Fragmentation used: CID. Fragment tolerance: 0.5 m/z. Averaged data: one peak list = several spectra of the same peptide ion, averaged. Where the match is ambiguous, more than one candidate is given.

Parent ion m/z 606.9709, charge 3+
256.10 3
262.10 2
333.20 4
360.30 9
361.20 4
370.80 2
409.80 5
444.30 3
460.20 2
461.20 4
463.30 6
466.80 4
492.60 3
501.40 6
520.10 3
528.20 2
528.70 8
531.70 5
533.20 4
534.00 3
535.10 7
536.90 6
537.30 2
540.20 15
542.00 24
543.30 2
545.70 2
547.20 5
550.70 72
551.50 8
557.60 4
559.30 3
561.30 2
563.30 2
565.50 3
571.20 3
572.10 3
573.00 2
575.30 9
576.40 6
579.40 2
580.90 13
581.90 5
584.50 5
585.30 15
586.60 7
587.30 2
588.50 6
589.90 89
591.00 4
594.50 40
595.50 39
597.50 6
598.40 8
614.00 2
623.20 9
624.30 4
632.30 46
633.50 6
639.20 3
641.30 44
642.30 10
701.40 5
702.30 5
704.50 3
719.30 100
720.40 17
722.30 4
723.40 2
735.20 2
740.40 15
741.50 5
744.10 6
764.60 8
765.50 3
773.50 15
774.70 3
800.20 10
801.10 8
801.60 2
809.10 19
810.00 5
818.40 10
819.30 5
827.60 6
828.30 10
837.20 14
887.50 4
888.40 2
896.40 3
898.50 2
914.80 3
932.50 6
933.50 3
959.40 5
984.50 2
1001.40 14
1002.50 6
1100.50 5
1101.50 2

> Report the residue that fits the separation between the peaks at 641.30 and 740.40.
The two peaks differ by 99.10; this matches valine (V), residue mass 99.07.

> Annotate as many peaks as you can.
{"y7": 719.30, "y11^2": 589.90, "b11^2": 550.70, "y6": 632.30, "b7": 641.30, "b12^2": 594.50, "b11-H2O^2": 542.00, "y16^2": 809.10, "y7 isotope": 720.40, "y10^2": 540.20, "b8": 740.40, "y15^2": 773.50, "b12-H2O^2": 585.30, "b10": 1001.40, "b17^2": 837.20, "y11-H2O^2": 580.90, "y8": 818.40, "b7 isotope": 642.30, "y5": 575.30, "y7^2": 360.30, "b13^2 or b7-H2O": 623.20, "y9": 932.50, "b10 isotope": 1002.50, "b11": 1100.50, "y8 isotope": 819.30, "b8 isotope": 741.50, "b9": 887.50, "y4": 461.20, "y3": 333.20, "b3-H2O": 256.10, "y9 isotope": 933.50, "b9 isotope": 888.40, "b11 isotope": 1101.50}

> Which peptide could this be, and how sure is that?
TTAPNGVVFNVSGNQDAK
Confidence in the match: 99%